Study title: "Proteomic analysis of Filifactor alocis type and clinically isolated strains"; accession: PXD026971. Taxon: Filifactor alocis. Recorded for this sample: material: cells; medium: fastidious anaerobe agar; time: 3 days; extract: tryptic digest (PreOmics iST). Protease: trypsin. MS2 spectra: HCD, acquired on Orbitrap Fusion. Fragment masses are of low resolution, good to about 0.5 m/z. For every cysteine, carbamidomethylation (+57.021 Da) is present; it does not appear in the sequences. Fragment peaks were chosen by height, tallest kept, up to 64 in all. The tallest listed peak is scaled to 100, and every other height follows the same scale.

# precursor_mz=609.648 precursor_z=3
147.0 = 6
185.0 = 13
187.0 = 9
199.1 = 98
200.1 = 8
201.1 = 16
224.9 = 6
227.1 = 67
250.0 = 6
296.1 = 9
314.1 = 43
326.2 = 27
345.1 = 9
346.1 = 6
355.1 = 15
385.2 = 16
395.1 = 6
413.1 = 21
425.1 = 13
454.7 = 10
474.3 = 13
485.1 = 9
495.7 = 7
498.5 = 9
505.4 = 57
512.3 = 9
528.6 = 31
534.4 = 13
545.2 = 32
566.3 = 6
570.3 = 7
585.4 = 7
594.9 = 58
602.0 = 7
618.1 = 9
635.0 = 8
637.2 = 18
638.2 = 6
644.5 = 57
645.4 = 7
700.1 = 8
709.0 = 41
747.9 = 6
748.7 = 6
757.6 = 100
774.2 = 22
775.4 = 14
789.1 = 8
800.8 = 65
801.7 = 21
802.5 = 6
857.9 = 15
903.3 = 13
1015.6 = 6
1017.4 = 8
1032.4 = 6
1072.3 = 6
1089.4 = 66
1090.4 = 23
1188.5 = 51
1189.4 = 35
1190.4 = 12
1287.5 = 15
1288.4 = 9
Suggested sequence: ILSPEVVGEEHYEVAR
Chance of being right: 0.99
Modified residues: none
Matched intensity: 73%
Bond coverage: 13 of 15
Protein: ATP synthase subunit beta (atpD, D6GTR0)
Species: Filifactor alocis
Stretches of unproven order: V14-R16
Assignments:
345.1: y3+
474.3: y4+
637.2: y5+
774.2: y6+
903.3: y7+
1032.4: y8+
1089.4: y9+
545.2: y9++
1188.5: y10+
594.9: y10++
1287.5: y11+
644.5: y11++
709.0: y12++
757.6: y13++
505.4: y13+++
800.8: y14++
534.4: y14+++
857.9: y15++
227.1: b2+
314.1: b3+
1072.3: y9-NH3+
296.1: b3-H2O+
199.1: a2+
512.3: a5+
638.2: y5+ iso1
775.4: y6+ iso1
1090.4: y9+ iso1
1189.4: y10+ iso1
1288.4: y11+ iso1